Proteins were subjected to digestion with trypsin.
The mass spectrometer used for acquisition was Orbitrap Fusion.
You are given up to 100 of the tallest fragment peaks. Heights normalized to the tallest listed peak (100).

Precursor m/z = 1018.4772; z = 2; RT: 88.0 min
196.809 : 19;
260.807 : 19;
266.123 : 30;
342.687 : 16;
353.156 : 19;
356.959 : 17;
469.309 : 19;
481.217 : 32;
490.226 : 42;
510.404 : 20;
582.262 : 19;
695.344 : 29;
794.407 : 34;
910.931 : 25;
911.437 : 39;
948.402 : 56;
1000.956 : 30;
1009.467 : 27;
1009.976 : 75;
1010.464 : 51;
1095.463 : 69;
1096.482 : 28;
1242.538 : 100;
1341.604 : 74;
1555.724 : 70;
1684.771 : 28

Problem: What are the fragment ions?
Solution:
266.123: int HQ
353.156: b3
481.217: b4
490.226: y4
582.262: b5
695.344: b6
794.407: b7
910.931: y16^2
911.437: y16^2 isotope
948.402: y9
1009.467: precursor-H2O^2
1009.976: precursor-NH3^2
1095.463: y10
1242.538: y11
1341.604: y12
1555.724: y14

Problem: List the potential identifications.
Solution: NTHQTLVFFTNGADGEER (confidence 0.99)